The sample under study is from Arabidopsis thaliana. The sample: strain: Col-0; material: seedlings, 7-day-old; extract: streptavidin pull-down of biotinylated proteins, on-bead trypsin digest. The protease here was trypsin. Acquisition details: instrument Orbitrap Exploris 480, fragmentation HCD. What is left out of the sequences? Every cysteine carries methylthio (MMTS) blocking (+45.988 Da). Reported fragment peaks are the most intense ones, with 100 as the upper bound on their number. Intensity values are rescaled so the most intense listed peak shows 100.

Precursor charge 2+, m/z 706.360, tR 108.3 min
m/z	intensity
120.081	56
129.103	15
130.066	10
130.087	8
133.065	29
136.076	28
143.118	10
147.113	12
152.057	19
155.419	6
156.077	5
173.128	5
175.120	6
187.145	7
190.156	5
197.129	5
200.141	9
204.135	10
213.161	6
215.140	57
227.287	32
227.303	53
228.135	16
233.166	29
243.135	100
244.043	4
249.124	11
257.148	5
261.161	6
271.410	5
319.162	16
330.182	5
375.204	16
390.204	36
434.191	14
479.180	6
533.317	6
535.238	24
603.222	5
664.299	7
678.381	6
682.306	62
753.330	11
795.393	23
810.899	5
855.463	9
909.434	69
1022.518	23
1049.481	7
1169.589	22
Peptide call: LEFINIFTDDGK (0.99)
Modifications: none; Chemical formula: C65H98N14O21; Monoisotopic mass: 1410.7031 Da; Bonds covered: 10 of 11; Measured neutral mass: 1410.705 Da; Order not shown by the fragments: L1-E2
Assigned peaks: y1 = 147.113, y2 = 204.135, y3 = 319.162, y4 = 434.191, y5 = 535.238, y6 = 682.306, y7 = 795.393, y8 = 909.434, y9 = 1022.518, y10 = 1169.589, b2 = 243.135, b3 = 390.204, y1-H2O = 129.103, y1-NH3 = 130.087, y6-H2O = 664.299, a2 = 215.140, IN-CO internal = 200.141, IN internal = 228.135, FI-CO internal = 233.166, FT internal = 249.124, FI internal = 261.161, FIN internal = 375.204, FTDD internal = 479.180, imm(F) = 120.081